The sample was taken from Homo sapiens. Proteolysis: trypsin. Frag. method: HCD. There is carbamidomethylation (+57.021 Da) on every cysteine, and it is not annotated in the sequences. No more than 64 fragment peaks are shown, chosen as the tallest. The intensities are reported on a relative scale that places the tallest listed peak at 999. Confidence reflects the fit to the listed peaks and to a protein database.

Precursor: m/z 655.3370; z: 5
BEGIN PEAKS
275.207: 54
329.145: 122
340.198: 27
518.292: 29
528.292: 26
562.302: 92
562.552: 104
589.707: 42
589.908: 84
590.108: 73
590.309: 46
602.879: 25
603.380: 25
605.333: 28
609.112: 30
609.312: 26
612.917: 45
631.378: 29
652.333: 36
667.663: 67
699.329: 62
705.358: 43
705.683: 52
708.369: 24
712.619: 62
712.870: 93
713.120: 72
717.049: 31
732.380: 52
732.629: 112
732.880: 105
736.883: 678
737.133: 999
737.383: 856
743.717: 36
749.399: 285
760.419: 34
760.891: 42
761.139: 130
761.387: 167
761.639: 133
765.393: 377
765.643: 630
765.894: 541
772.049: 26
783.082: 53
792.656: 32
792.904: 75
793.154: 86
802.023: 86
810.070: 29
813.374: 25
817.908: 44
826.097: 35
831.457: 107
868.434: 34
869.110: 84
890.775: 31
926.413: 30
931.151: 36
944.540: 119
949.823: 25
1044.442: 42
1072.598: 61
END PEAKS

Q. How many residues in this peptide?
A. The peptide is 30 residues long.

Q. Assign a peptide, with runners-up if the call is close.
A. DVNPGGKEETPGQRPAVTETHQLAELNEKK 0.99

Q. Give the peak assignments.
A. 275.21 [y2]; 329.15 [b3]; 518.29 [y4]; 528.29 [y9-NH3++]; 589.71 [y27^5]; 589.91 [y27^5 M+1]; 590.11 [y27^5 M+2]; 590.31 [y27^5 M+3]; 605.33 [y10++]; 631.38 [y5]; 717.05 [y19+++]; 749.40 [y20+++]; 760.42 [y6]; 783.08 [y21+++]; 826.10 [y22+++]; 831.46 [y7]; 869.11 [y23+++]; 926.41 [b9]; 944.54 [y8]; 949.82 [y26+++]; 1072.60 [y9]